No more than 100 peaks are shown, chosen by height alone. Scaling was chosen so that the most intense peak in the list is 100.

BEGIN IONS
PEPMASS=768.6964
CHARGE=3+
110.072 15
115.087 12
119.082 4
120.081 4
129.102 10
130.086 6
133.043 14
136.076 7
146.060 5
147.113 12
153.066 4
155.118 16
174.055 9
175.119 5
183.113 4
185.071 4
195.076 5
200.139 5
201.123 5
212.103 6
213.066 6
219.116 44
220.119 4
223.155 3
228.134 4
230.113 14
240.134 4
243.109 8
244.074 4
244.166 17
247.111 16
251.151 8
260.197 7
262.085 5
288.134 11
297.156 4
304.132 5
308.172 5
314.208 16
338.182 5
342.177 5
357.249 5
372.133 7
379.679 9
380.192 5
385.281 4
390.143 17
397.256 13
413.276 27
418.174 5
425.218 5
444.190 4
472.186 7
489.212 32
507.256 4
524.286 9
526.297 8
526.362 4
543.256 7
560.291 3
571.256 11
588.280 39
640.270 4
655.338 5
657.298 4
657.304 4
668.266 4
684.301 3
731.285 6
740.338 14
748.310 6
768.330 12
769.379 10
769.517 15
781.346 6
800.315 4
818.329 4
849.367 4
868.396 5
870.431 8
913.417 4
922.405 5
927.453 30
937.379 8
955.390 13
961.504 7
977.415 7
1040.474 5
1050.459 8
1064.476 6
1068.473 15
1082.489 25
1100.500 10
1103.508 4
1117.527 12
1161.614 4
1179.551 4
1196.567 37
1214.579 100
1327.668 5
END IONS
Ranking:
  M[+15.9949]VGNAVC[+57.0215]TQIPW[+3.9949]GTNEEHLK (0.90)
Mass error: -0.0 ppm
Intensity explained: 59%
Bond coverage: 16 of 19
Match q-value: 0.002
Neutral mass: 2303.067 Da
Stretches of unproven order: M1-V2, T8-Q9, T14-N15
Peak identities:
ion	m/z
imm. H	110.072
y1-H2O	129.102
y1-NH3	130.086
imm. C(cam)	133.043
y1	147.113
b2-CH4SO	183.113
internal-TQ-H2O	212.103
a2	219.116
a2 13C	220.119
internal-HL-CO	223.155
internal-TQ	230.113
b3-CH4SO	240.134
internal-GNA	243.109
internal-C[+57.0215]T-H2O	244.074
b2	247.111
internal-HL	251.151
y2	260.197
internal-C[+57.0215]T	262.085
internal-PW[+3.9949]	288.134
b3	304.132
internal-VGNA	342.177
internal-C[+57.0215]TQ-H2O	372.133
internal-EHL	380.192
internal-C[+57.0215]TQ	390.143
y3	397.256
b4	418.174
b5-NH3	472.186
b5	489.212
b6-CH4SO	524.286
y4	526.297
b6-NH3	571.256
b6	588.280
y5	655.338
b7-NH3	731.285
b7	748.310
y7	870.431
b9-CH4SO	913.417
y8	927.453
b9	977.415
y9-NH3	1100.500
y9	1117.527
y10-H2O	1196.567
y10	1214.579
y11	1327.668

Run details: Species in the dataset: Spodoptera frugiperda and Trichoplusia ni. Sample details: strain: Sf21; material: cells; extract: tryptic peptides, high pH reversed-phase prefractionated; method: MaxQuant Andromeda peak list, HCD FTMS. Proteolytic enzyme: trypsin. Multiply charged fragments may be listed at their singly charged m/z, since the data were charge-deconvoluted.